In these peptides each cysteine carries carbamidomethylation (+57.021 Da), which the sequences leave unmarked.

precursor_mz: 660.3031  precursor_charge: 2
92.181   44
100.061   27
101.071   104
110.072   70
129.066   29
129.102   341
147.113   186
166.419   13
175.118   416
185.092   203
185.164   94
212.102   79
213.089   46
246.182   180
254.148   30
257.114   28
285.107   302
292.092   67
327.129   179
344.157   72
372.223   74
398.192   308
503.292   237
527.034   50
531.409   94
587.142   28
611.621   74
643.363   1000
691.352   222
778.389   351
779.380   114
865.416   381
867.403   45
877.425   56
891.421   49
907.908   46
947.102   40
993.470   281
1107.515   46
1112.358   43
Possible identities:
- DPNQSSGMSIQR, firm, 99%
Calculated mass: 1318.5936 Da; Precursor error: -1.5 ppm; Explained intensity: 41%; Bond coverage: 7 of 11; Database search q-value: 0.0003
Fragment assignments: y1 (175.118); y8 (865.416); y7 (778.389); y9 (993.470); y4 (503.292); y6 (691.352); a2 (185.092); b3 (327.129); immonium Q (101.071); b2 (213.089); y10 (1107.515)

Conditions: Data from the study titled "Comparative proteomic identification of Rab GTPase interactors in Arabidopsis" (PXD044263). Organism of origin: Arabidopsis thaliana. The study sought candidate interactors of post-Golgi Rab GTPases in Arabidopsis roots. GFP-tagged RAB-A5c, RAB-A2a and RAB-G3f were pulled down with anti-GFP beads from crosslinked microsomes, with untagged wild-type Col-0 plants as control, about three replicates per line. Interactor lists were ranked by comparing the proteomes. Recorded for this sample: strain: Col-0; material: roots; treatment: naphthyl acetic acid; dose: 5 µM; time: 3 days after treatment (17 days growth); medium: 0.3x Murashige and Skoog, 1% sucrose, liquid; extract: anti-GFP co-immunoprecipitation of crosslinked microsomes. Proteins were cut into peptides with trypsin. Data were collected on Q Exactive.